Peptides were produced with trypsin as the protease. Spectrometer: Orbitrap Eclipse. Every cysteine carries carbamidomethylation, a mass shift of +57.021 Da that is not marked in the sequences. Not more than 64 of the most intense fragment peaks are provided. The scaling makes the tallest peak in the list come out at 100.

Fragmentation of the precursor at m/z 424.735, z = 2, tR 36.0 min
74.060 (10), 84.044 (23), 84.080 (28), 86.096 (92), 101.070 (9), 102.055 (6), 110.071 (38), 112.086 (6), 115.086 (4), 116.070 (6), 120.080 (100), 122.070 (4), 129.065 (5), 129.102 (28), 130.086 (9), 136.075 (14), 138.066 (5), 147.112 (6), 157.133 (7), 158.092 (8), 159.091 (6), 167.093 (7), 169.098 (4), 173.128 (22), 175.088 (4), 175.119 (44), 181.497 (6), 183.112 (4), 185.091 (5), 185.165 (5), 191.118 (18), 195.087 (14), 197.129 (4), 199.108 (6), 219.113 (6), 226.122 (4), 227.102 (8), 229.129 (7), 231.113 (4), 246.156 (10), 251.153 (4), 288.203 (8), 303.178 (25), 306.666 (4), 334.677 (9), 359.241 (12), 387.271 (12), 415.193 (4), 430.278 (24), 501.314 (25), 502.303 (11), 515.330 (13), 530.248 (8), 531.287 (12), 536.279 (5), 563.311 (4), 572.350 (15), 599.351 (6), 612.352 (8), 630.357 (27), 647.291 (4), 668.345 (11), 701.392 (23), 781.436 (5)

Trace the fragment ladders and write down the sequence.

The uncharged mass of the precursor at m/z 424.735 (2+) is 847.455 Da.

y ions read from the C-terminal end; the starting point is water plus a proton (19.018):
y1 175.119: +156.101 = R
y2 288.203: +113.084 = L/I
y3 387.271: +99.068 = V
y4 515.330: +128.059 = Q
y5 630.357: +115.027 = D
y6 701.392: +71.035 = A
How far from the last y ion to MH+? 147.07 = F

The matched peptide is FADQVLR, calculated mass 847.455 Da. The masses do not tell L from I, so that choice is not read from the ladders.

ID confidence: 99%
Labelled peaks: 175.119 y_1+, 288.203 y_2+, 387.271 y_3+, 515.330 y_4+, 630.357 y_5+, 701.392 y_6+, 219.113 b_2+, 158.092 y_1-NH3+, 612.352 y_5-H2O+, 191.118 a_2+, 84.044 Q-NH3 immonium, 86.096 L/I immonium, 101.070 Q immonium, 112.086 R-NH3 immonium, 120.080 F immonium